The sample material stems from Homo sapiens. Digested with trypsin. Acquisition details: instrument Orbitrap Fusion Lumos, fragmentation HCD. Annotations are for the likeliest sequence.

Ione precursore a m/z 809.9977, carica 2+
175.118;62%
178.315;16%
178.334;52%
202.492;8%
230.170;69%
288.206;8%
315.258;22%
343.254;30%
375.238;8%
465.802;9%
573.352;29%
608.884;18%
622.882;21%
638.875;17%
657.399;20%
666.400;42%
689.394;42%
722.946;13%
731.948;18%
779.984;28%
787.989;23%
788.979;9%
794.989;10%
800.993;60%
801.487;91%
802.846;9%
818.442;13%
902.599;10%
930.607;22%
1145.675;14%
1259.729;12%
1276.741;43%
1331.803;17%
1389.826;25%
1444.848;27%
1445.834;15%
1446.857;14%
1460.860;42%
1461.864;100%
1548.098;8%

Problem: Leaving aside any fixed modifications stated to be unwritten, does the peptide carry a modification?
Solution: The answer is yes: a TMT 6/10/11-plex tag on the N-terminus and a TMT 6/10/11-plex tag on K3.

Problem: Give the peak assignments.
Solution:
175.118 → y1
230.170 → tag ion
288.206 → y2
315.258 → a1
343.254 → b1
375.238 → y3
573.352 → b7^2
622.882 → b8^2
638.875 → y10^2
657.399 → b9-H2O^2
666.400 → b9^2
689.394 → y7
722.946 → b10^2
800.993 → precursor-H2O^2
801.487 → precursor-NH3^2
818.442 → y8
930.607 → b4
1145.675 → b7
1259.729 → y10-NH3
1276.741 → y10
1331.803 → b9

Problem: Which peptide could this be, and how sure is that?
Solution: [TMT6plex]-ITK[TMT6plex]EAGSVSLR (prob. 0.99)

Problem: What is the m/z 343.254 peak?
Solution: The m/z 343.254 peak is b1, meaning the first residue (I), charge 1+.

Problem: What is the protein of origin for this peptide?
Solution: Spectrin alpha chain, non-erythrocytic 1 (SPTAN1, Q13813), residues 1055 to 1065.

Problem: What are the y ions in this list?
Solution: y1, y2, y3, y7, y8 and y10.